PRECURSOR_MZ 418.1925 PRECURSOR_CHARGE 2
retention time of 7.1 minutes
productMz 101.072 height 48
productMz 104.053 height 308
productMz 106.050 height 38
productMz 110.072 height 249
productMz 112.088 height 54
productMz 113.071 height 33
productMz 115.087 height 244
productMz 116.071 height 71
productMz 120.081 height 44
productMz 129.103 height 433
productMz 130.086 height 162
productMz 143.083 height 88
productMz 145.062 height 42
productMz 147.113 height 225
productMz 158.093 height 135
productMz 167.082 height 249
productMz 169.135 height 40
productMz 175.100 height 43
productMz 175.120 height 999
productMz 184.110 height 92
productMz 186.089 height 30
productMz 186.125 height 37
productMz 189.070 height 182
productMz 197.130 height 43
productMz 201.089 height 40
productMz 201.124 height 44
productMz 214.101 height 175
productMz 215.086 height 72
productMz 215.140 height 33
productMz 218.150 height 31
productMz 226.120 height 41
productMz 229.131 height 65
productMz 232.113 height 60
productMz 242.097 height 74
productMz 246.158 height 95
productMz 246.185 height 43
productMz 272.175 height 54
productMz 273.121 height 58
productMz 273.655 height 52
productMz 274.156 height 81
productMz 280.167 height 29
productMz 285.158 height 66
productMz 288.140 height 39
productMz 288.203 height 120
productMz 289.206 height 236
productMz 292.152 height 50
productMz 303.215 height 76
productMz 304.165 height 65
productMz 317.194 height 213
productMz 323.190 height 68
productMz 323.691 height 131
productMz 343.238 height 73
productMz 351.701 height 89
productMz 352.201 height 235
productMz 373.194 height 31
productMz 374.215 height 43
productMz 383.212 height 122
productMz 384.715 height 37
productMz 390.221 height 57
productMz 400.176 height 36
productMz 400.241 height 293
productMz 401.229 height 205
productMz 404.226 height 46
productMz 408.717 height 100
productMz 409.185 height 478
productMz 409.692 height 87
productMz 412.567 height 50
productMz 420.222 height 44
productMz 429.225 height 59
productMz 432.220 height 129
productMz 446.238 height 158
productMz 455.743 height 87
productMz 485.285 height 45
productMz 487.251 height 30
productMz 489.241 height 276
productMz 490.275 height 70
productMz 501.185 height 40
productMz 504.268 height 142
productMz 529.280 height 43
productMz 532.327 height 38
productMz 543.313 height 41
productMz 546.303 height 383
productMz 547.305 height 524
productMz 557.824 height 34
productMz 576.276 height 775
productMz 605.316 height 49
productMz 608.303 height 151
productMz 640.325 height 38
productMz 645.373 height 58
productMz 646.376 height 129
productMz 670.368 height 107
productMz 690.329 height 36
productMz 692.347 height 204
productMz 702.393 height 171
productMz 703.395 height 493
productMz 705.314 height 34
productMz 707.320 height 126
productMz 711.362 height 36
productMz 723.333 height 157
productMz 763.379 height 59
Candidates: {"QMSGDAAR": "99%"}
Molecular formula: C31H54N12O13S
Theoretical neutral mass: 834.3654 Da
Precursor mass error: +6.0 ppm
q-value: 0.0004
Order not shown by the fragments: none
Ions assigned:
175.120  y1
576.276  y6
409.185  precursor-H2O++
104.053  imm. M
489.241  y5
317.194  y3
158.093  y1-NH3
432.220  y4
707.320  y7
246.158  y2
242.097  b2-H2O
229.131  y2-NH3
232.113  a2
112.088  imm. R-NH3
101.072  a1
501.185  b5-H2O

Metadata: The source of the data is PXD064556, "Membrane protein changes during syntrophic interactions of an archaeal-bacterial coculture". The study covers Nitratidesulfovibrio vulgaris str. Hildenborough and Methanococcus maripaludis S2. The sample: material: whole cells; medium: CCMA medium, anaerobic, 37 °C; time: stationary phase. Cleavage enzyme: trypsin. The instrument was Orbitrap Exploris 480, and the fragmentation method was HCD.